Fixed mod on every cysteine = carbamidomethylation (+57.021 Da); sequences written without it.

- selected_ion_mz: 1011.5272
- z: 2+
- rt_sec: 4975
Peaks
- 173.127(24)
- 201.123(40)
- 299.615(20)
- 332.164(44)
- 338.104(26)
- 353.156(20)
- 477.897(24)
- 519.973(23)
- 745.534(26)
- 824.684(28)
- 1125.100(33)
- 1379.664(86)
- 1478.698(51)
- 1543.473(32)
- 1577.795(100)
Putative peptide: TVMIVVSDSQETIENTKK
Est. probability: 60%
Other candidates: anything else 40%
Precursor neutral mass: 2021.040 Da
Interpreted peaks: 1379.664 = y12; 1577.795 = y14 +VV; 201.123 = b2 +TV; 332.164 = b3 +M; 173.127 = a2

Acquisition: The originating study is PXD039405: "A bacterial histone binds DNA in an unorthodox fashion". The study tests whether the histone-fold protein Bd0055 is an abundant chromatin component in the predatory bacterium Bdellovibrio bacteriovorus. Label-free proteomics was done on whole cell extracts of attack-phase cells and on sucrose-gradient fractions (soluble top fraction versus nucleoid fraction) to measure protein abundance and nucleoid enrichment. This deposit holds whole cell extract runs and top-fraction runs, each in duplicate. Experimental condition: organism: Bdellovibrio bacteriovorus; material: cells; extract: whole cell extract; method: Q Exactive, HCD, 120 min gradient. Enzymatic digestion was performed using trypsin. The data were collected using HCD fragmentation.